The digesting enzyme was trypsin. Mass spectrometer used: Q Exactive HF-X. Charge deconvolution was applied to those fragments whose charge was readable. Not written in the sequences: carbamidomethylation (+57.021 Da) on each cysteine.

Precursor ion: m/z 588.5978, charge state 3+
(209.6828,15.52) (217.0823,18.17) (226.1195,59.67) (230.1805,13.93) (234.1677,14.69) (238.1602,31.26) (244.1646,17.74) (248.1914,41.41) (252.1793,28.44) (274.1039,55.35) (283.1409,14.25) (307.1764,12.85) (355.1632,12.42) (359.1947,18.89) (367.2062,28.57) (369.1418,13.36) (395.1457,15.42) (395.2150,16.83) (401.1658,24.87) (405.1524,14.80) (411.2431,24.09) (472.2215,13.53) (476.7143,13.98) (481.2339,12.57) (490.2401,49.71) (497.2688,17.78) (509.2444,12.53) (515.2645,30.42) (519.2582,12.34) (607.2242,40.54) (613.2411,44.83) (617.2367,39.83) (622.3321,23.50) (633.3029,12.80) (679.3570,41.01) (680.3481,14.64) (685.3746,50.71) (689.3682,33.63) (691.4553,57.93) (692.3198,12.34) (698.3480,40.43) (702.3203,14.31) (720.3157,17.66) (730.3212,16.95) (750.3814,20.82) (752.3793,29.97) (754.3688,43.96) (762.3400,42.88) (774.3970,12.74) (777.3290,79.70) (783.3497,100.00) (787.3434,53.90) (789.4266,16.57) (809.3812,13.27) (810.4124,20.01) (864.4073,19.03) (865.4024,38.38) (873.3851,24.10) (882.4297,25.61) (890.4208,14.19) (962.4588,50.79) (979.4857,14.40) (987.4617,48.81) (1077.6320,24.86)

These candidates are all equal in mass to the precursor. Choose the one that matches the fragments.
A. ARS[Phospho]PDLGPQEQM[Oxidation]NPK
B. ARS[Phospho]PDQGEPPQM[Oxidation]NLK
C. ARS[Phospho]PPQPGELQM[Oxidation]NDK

Best fit: A
Totals of matched b and y ions: 9 for A, 3 for B and 1 for C.

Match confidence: confident, 99%
Assignments:
* 244.16 = y2+
* 283.14 = internal GPQ
* 355.16 = internal PQE
* 395.15 = b3+
* 509.24 = b5-H3PO4+
* 607.22 = b5+
* 622.33 = b6-H3PO4+
* 633.30 = y5+
* 679.36 = b7-H3PO4+
* 698.35 = y6-CH4SO+
* 720.32 = b6+
* 762.34 = y6+
* 777.33 = b7+
* 873.39 = y7-NH3+
* 890.42 = y7+
* 987.46 = y8+